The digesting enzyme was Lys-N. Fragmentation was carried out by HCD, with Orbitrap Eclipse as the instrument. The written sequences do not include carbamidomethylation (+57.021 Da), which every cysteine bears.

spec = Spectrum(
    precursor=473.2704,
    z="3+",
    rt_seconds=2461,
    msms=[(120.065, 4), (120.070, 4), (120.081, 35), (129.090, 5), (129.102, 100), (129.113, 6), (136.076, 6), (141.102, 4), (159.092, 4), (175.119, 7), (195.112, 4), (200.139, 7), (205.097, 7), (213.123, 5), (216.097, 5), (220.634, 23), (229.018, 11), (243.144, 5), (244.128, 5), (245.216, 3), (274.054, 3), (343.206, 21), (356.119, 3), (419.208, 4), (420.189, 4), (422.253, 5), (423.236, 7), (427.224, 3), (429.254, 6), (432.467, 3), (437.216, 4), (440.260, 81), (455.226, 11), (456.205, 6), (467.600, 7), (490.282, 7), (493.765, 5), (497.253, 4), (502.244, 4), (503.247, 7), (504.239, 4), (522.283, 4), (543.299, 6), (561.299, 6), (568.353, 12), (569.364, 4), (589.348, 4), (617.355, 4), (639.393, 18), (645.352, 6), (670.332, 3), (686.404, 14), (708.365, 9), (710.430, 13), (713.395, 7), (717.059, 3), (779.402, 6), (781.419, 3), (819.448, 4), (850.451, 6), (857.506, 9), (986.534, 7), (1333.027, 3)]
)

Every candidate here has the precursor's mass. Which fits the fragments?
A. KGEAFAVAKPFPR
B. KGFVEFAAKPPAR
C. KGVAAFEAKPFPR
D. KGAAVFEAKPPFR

Choice B, KGFVEFAAKPPAR. b and y ions that find a matching peak: 2 for A, 17 for B, 2 for C and 2 for D.

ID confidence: confident
Peak identities: immonium F (120.081) | immonium R (129.113) | y1 (175.119) | int. PP (195.112) | int. AK (200.139) | int. GF (205.097) | y4++ (220.634) | y3 (343.206) | y4-H2O (422.253) | y4-NH3 (423.236) | y8++ (429.254) | y4 (440.260) | precursor-NH3+++ (467.600) | y9++ (493.765) | y10++ (543.299) | b5 (561.299) | y5 (568.353) | y6 (639.393) | y12++ (645.352) | b6 (708.365) | y7 (710.430) | b7 (779.402) | b8 (850.451) | y8 (857.506) | y9 (986.534)